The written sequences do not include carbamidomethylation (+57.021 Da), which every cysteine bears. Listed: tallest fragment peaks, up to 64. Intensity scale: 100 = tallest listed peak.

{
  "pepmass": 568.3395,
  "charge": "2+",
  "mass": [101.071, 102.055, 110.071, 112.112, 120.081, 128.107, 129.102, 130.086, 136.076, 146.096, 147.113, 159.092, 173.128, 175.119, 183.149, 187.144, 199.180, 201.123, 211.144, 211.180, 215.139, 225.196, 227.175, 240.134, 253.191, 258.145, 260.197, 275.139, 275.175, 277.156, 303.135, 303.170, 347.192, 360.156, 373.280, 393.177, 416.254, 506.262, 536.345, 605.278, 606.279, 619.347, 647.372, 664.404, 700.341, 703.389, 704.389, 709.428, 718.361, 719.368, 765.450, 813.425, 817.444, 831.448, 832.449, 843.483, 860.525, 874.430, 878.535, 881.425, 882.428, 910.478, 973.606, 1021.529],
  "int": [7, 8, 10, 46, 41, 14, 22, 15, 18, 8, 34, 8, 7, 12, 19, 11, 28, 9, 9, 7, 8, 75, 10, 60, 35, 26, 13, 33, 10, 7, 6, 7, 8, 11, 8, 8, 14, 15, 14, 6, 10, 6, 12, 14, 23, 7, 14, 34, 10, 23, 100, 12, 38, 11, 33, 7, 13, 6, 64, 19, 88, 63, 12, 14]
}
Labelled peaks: 147.11 y1 +K, 260.20 y2 +L, 373.28 y3 +L, 536.35 y4 +Y, 664.40 y5 +Q, 765.45 y6 +T, 878.54 y7 +L, 258.15 b3 +GSL, 129.10 y1-H2O, 130.09 y1-NH3, 647.37 y5-NH3, 860.53 y7-H2O, 973.61 y8-H2O, 240.13 b3-H2O, 393.18 TQY internal, 506.26 LTQY internal, 101.07 imm(Q), 136.08 imm(Y)
Likeliest peptide: GSLLTQYLLK [firm]
PTMs: none
Intensity explained: 34%
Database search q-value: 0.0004

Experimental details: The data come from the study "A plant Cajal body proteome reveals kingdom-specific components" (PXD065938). Organism(s): Nicotiana benthamiana. Experimental condition: material: leaf nuclear fractions and isolated Cajal bodies; extract: fluorescence-activated sorted nuclei and particles, crosslink reversed; method: label-free, Orbitrap Exploris 480, top20 HCD; pooled peak list. Protease for the digest: trypsin. Multiply charged fragments may be listed at their singly charged m/z, since the data were charge-deconvoluted.